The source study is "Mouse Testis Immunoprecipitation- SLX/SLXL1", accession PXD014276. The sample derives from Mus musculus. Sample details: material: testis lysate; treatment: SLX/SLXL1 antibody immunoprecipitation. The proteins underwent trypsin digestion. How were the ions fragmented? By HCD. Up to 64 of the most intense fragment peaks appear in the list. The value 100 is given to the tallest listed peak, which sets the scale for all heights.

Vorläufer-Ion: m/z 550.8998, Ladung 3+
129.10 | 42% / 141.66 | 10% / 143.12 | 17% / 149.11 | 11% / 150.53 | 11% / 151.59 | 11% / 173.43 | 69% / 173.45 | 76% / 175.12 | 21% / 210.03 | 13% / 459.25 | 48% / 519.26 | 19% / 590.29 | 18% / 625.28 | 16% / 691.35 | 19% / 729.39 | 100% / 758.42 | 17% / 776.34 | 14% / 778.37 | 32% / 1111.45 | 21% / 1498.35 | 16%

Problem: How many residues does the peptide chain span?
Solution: 13 residues.

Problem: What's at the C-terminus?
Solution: That is arginine (R).

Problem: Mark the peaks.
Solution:
175.12	y1
459.25	y3
590.29	y4
691.35	y5
778.37	y6
1111.45	y9

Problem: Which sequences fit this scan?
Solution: IC[+57.0215]EHDSMSTMHFR
P(correct): 0.99

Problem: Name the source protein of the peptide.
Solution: Coiled-coil domain-containing protein 158 (Ccdc158, Q8CDI6), residues 203 to 215.

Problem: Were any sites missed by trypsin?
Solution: There are none.

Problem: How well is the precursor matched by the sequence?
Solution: Using the theoretical m/z of 550.8989, one obtains an error of +1.6 ppm.